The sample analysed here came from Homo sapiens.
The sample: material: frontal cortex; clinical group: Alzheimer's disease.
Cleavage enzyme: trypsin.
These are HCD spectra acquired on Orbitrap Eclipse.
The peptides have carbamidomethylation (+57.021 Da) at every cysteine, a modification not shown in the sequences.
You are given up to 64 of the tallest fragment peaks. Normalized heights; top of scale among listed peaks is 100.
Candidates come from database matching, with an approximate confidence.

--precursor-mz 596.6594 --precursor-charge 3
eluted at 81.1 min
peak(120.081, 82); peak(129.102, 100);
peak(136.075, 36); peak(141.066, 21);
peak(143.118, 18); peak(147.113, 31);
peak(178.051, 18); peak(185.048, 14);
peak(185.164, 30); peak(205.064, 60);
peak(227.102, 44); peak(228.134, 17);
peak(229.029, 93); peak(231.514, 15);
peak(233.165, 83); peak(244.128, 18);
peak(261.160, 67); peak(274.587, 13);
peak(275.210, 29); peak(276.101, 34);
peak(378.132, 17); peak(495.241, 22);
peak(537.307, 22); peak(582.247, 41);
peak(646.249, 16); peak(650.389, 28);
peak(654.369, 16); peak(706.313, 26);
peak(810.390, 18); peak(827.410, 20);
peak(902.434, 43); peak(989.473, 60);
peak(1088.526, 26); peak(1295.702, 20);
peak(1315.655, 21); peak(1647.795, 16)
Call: FIVIGGIVSPVHDSYGK, probability 90%
PTMs: none | Calculated monoisotopic mass: 1786.9618 Da | Precursor mass error: -3.0 ppm | Matched intensity: 50% | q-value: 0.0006 | Source protein: Nicotinamide/nicotinic acid mononucleotide adenylyltransferase 2 (NMNAT2, Q9BZQ4) | Position in protein: 41-57 | Organism: Homo sapiens | Observed mass: 1786.956 Da
Explained peaks:
120.081 → imm F
129.102 → y1-H2O
136.075 → imm Y
147.113 → y1
228.134 → int(IGG)
233.165 → a2
261.160 → b2
495.241 → y9^2+
706.313 → y6
902.434 → y8
989.473 → y9
1088.526 → y10
1315.655 → y13